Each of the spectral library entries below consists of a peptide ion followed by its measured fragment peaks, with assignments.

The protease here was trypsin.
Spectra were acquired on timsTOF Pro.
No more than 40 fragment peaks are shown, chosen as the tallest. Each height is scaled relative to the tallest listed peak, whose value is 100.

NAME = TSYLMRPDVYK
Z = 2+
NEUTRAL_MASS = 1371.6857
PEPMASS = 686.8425
"peak_mz","Abundance %","assignment"
"233.120","13",""
"246.177","13",""
"277.148","24",""
"290.107","16",""
"310.173","32","y2"
"311.171","17","y5++"
"334.138","16","b3-H2O"
"352.149","21","b3"
"437.235","20",""
"459.727","13",""
"464.239","12",""
"486.225","14",""
"497.749","13",""
"501.246","14",""
"537.278","15",""
"541.174","17",""
"545.748","14",""
"547.263","14",""
"556.771","16",""
"558.277","19",""
"559.801","13",""
"592.799","14","y9++"
"595.291","12",""
"621.314","18","y5"
"630.194","13",""
"630.318","14",""
"636.316","27","y10++"
"665.325","14",""
"677.829","16","parent-H2O++"
"678.343","19","parent-NH3++"
"682.293","17",""
"777.416","19","y6"
"863.413","37",""
"908.453","14",""
"908.476","20","y7"
"960.472","13",""
"964.448","100","b8"
"966.444","13",""
"1021.545","26","y8"
"1063.511","100","b9"
Confidence in the match: 0.99

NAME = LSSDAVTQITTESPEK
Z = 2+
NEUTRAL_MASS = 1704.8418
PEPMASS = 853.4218
"peak_mz","Abundance %","assignment"
"300.152","43",""
"373.203","17","y3"
"410.200","13",""
"460.193","26",""
"460.237","31","y4"
"474.214","21","b5"
"476.214","22",""
"500.543","17",""
"545.288","24","a6"
"558.251","21",""
"573.280","50","b6"
"584.359","14",""
"589.275","29","y5"
"648.272","16",""
"648.330","13",""
"679.259","13",""
"690.319","36","y6"
"703.806","18",""
"721.383","14",""
"741.825","23",""
"753.358","39","y14++"
"791.370","100","y7"
"793.632","13",""
"802.380","50","b8"
"807.710","15",""
"818.285","16",""
"836.224","13",""
"844.891","13","parent-NH3++"
"851.399","15",""
"855.327","15",""
"855.380","92",""
"855.836","19",""
"856.401","15",""
"897.416","14",""
"904.455","77","y8"
"915.457","16","b9"
"917.446","19",""
"1032.504","25","y9"
"1133.551","68",""
"1133.575","34","y10"
Confidence in the match: 0.99

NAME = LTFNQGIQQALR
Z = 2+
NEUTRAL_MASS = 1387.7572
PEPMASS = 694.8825
"peak_mz","Abundance %","assignment"
"215.138","37","b2"
"288.199","22","y2"
"344.194","20","b3-H2O"
"359.240","25","y3"
"390.172","23","int(FNQ)"
"417.596","21",""
"433.147","21",""
"463.689","25",""
"476.242","20","b4"
"487.295","40","y4"
"553.249","20",""
"573.810","51",""
"574.246","19",""
"578.735","20",""
"583.800","19",""
"585.856","21",""
"597.297","24",""
"615.346","100","y5"
"628.777","23",""
"657.284","21",""
"666.778","21",""
"672.801","19",""
"673.290","44",""
"675.323","23",""
"678.353","25",""
"678.785","20",""
"687.310","22",""
"728.438","49","y6"
"785.440","43",""
"785.463","53","y7"
"786.457","97",""
"789.284","20",""
"888.362","19",""
"913.498","24","y8"
"914.516","22",""
"915.516","50",""
"1011.541","26",""
"1027.545","27","y9"
"1029.538","20",""
"1103.548","20",""
Confidence in the match: 0.99